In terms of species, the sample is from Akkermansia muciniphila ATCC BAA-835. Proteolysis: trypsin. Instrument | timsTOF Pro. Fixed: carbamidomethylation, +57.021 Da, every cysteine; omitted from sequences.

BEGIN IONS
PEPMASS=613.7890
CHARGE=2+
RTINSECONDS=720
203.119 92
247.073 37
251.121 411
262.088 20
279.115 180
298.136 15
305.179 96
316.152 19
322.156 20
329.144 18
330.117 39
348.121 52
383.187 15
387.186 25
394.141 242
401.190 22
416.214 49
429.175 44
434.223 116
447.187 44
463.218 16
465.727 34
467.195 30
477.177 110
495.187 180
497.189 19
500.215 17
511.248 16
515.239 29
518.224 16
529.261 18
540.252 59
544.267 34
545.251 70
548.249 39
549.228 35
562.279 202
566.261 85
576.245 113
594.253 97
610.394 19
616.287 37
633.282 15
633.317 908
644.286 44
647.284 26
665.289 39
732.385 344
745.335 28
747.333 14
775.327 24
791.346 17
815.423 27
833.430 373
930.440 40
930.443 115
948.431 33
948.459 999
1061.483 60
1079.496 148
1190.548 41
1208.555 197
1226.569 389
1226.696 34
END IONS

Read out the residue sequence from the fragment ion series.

The 2+ precursor at m/z 613.7890 corresponds to a neutral mass of 1225.563 Da.

y series, reading in from the C-terminus, initial value water plus a proton (19.018):
y ion 305.179: +286.161 = an unread stretch
y ion 434.223: +129.044 = E
y ion 562.279: +128.056 = Q
y ion 633.317: +71.038 = A
y ion 732.385: +99.068 = V
y ion 833.430: +101.045 = T
y ion 948.459: +115.029 = D
y ion 1079.496: +131.037 = M
Last y ion to whole peptide (MH+): 147.07 = F

b series, read from the N-terminus, starting from a proton (1.007):
b2 279.115: +278.108 = possibly D + Y, or F + M
b3 394.141: +115.026 = D
b4 495.187: +101.046 = T
b5 594.253: +99.066 = V
b6 665.289: +71.036 = A

Putting the steps together: FMDTVAQE[286.161]. This is not a full sequence.

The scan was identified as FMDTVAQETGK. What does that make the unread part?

TGK accounts for the 286.161 gap (calc. 286.164).
Total: 1225.565 Da calculated, 1225.563 Da from the precursor.

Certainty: confident, 99%
Assignments:
mz,ion
247.073,int. MD
251.121,a_2
279.115,b_2
305.179,y_3
329.144,int. AQE
348.121,int. MDT
387.186,int. DTVA
394.141,b_3
416.214,y_4-H2O
434.223,y_4
447.187,int. MDTV
465.727,y_9-H2O++
467.195,a_4
477.177,b_4-H2O
495.187,b_4
540.252,y_10++
544.267,y_5-H2O
545.251,y_5-NH3
562.279,y_5
566.261,a_5
576.245,b_5-H2O
594.253,b_5
616.287,y_6-NH3
633.317,y_6
647.284,b_6-H2O
665.289,b_6
732.385,y_7
815.423,y_8-H2O
833.430,y_8
930.443,y_9-H2O
948.459,y_9
1061.483,y_10-H2O
1079.496,y_10
1226.569,prec